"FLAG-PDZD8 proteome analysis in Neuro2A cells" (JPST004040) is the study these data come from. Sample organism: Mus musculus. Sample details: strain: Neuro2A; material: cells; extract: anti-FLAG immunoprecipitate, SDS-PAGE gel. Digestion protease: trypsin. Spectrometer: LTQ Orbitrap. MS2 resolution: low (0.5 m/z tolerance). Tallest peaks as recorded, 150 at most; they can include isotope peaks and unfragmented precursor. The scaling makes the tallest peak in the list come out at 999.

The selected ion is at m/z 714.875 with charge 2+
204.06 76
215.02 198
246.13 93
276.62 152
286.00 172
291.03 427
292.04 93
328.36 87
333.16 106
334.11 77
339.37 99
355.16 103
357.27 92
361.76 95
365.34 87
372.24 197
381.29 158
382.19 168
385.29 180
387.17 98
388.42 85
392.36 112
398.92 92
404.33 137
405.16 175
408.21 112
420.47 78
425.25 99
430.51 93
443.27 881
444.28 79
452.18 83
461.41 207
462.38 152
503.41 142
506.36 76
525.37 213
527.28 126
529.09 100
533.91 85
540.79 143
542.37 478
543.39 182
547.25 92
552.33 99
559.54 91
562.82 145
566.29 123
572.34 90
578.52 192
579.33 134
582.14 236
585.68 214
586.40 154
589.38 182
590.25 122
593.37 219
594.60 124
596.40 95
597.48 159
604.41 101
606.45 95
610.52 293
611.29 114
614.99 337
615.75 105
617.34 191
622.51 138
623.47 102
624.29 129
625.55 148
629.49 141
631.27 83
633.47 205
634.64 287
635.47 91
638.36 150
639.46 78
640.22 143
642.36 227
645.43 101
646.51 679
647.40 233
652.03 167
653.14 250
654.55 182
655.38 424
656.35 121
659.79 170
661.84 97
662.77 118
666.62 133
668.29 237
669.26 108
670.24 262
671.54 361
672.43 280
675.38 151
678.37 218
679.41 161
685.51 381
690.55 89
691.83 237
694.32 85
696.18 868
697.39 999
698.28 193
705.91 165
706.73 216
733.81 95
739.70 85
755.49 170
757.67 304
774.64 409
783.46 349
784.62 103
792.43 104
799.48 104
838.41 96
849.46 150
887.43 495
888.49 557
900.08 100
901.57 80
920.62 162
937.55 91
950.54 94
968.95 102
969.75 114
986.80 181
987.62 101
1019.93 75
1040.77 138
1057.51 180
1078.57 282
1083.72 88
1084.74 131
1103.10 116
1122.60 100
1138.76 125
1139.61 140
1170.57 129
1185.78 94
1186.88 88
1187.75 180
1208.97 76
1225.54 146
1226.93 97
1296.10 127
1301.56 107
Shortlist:
1) (+57.02)-NAEAVLQGQGLSGK: favoured, 70%
2) other: outside chance, 30%
Peak labels: 443.27: b4 | 646.51: y7 | 887.43: y9 | 542.37: b5 | 291.03: y3 | 655.38: b6 | 774.64: y8 | 783.46: b7 | 647.40: y7 13C | 525.37: b5-NH3 | 461.41: y5 | 372.24: b3 | 589.38: y6 | 543.39: b5 13C | 986.80: y10 | 705.91: p-H2O++ | 638.36: b6-NH3 | 1225.54: b12 | 404.33: y4 | 1138.76: b11 | 656.35: b6 13C | 784.62: b7 13C | 355.16: b3-NH3 | 987.62: y10 13C | 425.25: b4-H2O | 950.54: b9-H2O | 639.46: b6-NH3 13C | 204.06: y2